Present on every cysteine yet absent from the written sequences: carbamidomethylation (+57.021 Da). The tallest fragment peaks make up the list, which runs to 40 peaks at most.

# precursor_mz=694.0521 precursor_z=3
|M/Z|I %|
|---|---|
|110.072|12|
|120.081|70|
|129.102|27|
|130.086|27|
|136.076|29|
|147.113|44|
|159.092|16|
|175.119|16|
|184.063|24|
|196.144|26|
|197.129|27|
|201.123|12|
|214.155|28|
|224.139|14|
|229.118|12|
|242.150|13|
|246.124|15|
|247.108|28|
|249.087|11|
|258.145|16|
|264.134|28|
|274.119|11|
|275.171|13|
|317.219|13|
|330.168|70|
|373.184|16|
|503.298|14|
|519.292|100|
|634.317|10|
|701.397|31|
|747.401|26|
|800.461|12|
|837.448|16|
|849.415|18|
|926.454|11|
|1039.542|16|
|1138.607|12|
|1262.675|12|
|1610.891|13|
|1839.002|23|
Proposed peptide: QLLDLDRIPTDVPTWGIK (confidence 90%)
Mods: none; Formula: C95H154N24O28; Backbone bonds with an ion: 7 of 17; Observed mass: 2079.134 Da; Order not shown by the fragments: Q1-L2, L3-D4, L5-D11, P13-T14, G16-I17
Fragment matches: 129.102 (y1-H2O); 130.086 (y1-NH3); 147.113 (y1); 159.092 (imm W); 214.155 (a2); 224.139 (b2-H2O); 242.150 (b2); 317.219 (y3); 503.298 (y4); 701.397 (y6); 800.461 (y7); 837.448 (b7-NH3); 1262.675 (b11-H2O); 1610.891 (y14); 1839.002 (y16)

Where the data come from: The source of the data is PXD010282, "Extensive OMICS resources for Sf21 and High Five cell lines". Species in the dataset: Spodoptera frugiperda and Trichoplusia ni. Conditions of this sample: strain: Sf21; material: cells; extract: tryptic peptides, high pH reversed-phase prefractionated; method: MaxQuant Andromeda peak list, HCD FTMS. Digestion was done with trypsin. Where isotope peaks gave a fragment's charge, it was converted to its singly charged m/z.